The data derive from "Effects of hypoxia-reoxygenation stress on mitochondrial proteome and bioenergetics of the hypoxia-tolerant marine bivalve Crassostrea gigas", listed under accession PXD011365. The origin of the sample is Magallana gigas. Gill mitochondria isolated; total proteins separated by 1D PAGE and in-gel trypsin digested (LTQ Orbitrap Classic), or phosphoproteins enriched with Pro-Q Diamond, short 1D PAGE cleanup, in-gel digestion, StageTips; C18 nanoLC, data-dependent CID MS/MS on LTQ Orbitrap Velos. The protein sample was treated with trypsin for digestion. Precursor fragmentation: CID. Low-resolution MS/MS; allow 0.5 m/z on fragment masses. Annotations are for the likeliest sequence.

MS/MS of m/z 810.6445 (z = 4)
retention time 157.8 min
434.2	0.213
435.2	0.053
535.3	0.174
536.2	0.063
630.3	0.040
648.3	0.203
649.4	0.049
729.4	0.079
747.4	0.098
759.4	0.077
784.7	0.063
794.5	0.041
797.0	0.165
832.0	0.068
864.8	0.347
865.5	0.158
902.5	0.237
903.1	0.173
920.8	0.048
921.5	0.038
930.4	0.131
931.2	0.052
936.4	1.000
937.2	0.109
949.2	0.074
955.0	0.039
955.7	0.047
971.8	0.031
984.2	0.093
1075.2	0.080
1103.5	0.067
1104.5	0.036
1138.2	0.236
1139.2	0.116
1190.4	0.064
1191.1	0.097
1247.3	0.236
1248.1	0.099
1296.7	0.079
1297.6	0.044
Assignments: [(434.2, "y4+"), (535.3, "y5+"), (648.3, "y6+"), (747.4, "y7+"), (1075.2, "b19++"), (1103.5, "b20++"), (1247.3, "b22++"), (936.4, "b25+++"), (984.2, "b27+++"), (630.3, "y6-H2O+"), (729.4, "y7-H2O+"), (759.4, "y14-H2O++"), (864.8, "b23+++ or y23-H2O+++"), (435.2, "y4+ M+1"), (536.2, "y5+ M+1"), (649.4, "y6+ M+1")]
Candidate peptides:
1) GLMSELDQAVQKFEKDDDVGC[Propionamide]IVLTGSDR (prob. 0.30)
Observed mass: 3238.549 Da